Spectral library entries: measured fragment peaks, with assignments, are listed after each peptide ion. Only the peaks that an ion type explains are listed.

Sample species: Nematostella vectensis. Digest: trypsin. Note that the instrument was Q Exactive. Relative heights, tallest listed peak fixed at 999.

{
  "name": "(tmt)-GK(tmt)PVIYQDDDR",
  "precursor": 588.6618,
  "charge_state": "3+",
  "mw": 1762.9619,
  "mz_values": [290.145,175.118,136.075,230.169,953.652,840.568,1474.825,812.573,616.452,644.448,1116.714,1359.798,925.657,405.173,1120.523,1589.849,112.087,158.092,811.318,273.118,1244.770,924.401,1088.719,287.191,1216.779,197.128,292.128,169.133,101.071,648.256,520.198,157.108,739.395],
  "intensity_values": [999,971,635,513,467,406,377,328,269,268,243,235,214,204,181,145,126,126,109,103,94,74,70,48,46,44,42,41,36,35,35,32,24],
  "ion": ["y2","y1","imm(Y)","cleaved tag","b5","b4","b9","a4","a2","b2","b6","b8","a5","y3","y9","b10","imm(R-NH3)","y1-NH3","y6","y2-NH3","b7","y7","a6","b1","a7","internal PV","internal YQ","internal PV-CO","imm(Q)","y5","y4","y1-H2O","y10^2"]
}
Est. probability: 99%

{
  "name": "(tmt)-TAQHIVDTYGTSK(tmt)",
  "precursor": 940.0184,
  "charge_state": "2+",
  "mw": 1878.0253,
  "mz_values": [667.370,230.169,530.312,1099.579,885.484,780.454,994.548,1000.512,621.375,402.254,1212.662,331.217,376.275,639.375,463.306,879.522,1349.722,784.437,502.317,752.460,564.354,374.259,303.222,110.071,1095.596,1077.586,223.154,1258.659,337.161,1548.821,1081.569,251.150,867.474,1477.782,1315.678,675.363,1240.650,982.503,1398.717,450.244,1230.665,649.362,384.243,1503.759,1459.766,1331.708,1194.654,497.779,976.539,1416.720],
  "intensity_values": [999,919,832,789,761,650,566,489,446,396,391,360,330,316,296,280,268,240,180,162,150,110,104,97,87,86,86,79,77,76,70,70,68,55,54,53,49,47,43,40,38,38,34,34,34,32,28,27,25,24],
  "ion": ["b4","cleaved tag","b3","y8","y6","b5","b7","y7","y4","b2","y9","b1","y1","a4","y2","b6","y10","y5","a3","a5","y3","a2","a1","imm(H)","b8","b8-H2O","internal HI-CO","b9","internal AQH","y12","y8-H2O","internal HI","y6-H2O","y11","b10","y10^2","b9-H2O","y7-H2O","b11-H2O","internal AQHI","a9","b4-H2O","b2-H2O","b12","y11-H2O","y10-H2O","y9-H2O","b7^2","b7-H2O","b11"]
}
Est. probability: 99%

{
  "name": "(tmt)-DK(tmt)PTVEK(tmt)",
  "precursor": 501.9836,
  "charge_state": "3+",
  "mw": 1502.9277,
  "mz_values": [230.169,1159.741,345.196,802.484,674.458,702.453,376.275,505.317,1128.662,900.554,604.385,999.622,705.433,872.557,1100.669,784.476,799.507],
  "intensity_values": [999,621,473,470,357,349,249,212,190,167,120,106,89,78,39,37,37],
  "ion": ["cleaved tag","y6","b1","y5","a2","b2","y1","y2","b6","b4","y3","b5","y4","a4","a6","y5-H2O","b3"]
}
Est. probability: 99%

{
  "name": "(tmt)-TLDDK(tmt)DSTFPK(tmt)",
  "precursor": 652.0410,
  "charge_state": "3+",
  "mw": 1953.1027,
  "mz_values": [230.169,473.327,1146.637,559.327,1280.758,376.274,674.353,808.476,331.217,1395.782,1481.781,1334.716,620.396,120.081,1233.677,1453.788,444.302,1306.718,303.222,1623.891,721.442,1510.806,923.493,1031.611,1205.670,237.167,588.317],
  "intensity_values": [999,591,312,221,213,205,191,140,125,124,82,77,73,65,64,62,52,51,51,47,29,28,28,25,25,23,19],
  "ion": ["cleaved tag","y2","b6","b3","y7","y1","b4","y5","b1","y8","b9","b8","y3","imm(F)","b7","a9","b2","a8","a1","y10","y4","y9","y6","b5","a7","y2^2","internal DDK(tmt)"]
}
Est. probability: 99%

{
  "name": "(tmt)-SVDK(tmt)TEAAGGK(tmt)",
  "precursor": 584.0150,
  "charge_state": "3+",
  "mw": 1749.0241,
  "mz_values": [230.169,1219.735,1118.641,490.317,632.390,561.353,1189.678,317.201,1090.647,1260.715,862.478,1334.761,989.599,1433.835,433.296,888.551,376.274,416.269,1317.737,1374.756,1161.683,961.604,388.274,289.206,1232.722,743.419],
  "intensity_values": [999,713,526,356,354,304,294,215,209,205,130,126,125,120,118,112,107,94,87,86,71,70,59,54,54,32],
  "ion": ["cleaved tag","y8","b6","y3","y5","y4","b7","b1","a6","b8","y7","y9","b5","y10","y2","b4","y1","b2","b9","b10","a7","a5","a2","a1","a8","y6-H2O"]
}
Est. probability: 99%

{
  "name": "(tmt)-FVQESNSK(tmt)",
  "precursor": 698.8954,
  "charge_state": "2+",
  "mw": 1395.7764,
  "mz_values": [230.169,377.237,376.274,476.305,664.380,1020.548,921.480,349.242,604.363,793.422,733.404,463.307,577.349,448.311,904.452,934.481,820.436,705.412,576.369,775.408,903.468,560.325],
  "intensity_values": [999,291,225,158,141,134,125,118,114,106,104,73,59,58,52,48,43,32,27,22,21,11],
  "ion": ["cleaved tag","b1","y1","b2","y4","y7","y6","a1","b3","y5","b4","y2","y3","a2","y6-NH3","b6","b5","a4","a3","y5-H2O","y6-H2O","y3-NH3"]
}
Est. probability: 99%